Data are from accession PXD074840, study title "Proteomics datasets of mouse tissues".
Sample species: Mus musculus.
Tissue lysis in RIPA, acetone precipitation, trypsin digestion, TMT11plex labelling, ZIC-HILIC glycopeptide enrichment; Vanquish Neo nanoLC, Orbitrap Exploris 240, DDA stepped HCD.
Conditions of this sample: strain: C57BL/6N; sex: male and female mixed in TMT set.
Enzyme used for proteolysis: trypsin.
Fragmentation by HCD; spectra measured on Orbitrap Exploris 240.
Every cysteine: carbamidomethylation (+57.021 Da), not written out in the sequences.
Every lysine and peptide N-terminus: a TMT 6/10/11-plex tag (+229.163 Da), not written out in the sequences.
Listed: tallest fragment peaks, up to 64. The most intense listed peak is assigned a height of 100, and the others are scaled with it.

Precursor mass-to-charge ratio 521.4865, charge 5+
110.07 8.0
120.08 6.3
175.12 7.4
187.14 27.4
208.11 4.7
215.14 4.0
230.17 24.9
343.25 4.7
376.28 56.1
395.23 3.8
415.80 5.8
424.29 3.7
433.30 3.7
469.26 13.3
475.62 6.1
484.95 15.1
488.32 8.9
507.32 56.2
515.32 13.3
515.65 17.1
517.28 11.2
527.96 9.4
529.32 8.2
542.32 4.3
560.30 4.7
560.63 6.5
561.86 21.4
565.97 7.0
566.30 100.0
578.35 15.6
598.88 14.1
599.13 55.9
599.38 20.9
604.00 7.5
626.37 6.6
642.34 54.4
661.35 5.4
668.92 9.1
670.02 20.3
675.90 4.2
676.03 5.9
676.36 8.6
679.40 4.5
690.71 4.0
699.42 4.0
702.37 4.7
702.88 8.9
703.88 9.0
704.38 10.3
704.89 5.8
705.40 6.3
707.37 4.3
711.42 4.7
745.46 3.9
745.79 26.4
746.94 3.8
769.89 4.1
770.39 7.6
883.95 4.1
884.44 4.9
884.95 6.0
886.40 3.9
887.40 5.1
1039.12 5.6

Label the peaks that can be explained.
376.28 [y1], 507.32 [y2], 578.35 [y3], 679.40 [y4], 343.25 [b1], 469.26 [b6^2], 484.95 [b9^3], 527.96 [b10^3], 566.30 [b11^3], 604.00 [b12^3], 642.34 [b13^3], 676.03 [b14^3], 110.07 [H immonium], 230.17 [whole tag], 676.36 [b14^3 M+1]

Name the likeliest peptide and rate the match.
1) LHERGDASKEDIDTAMK - 0.99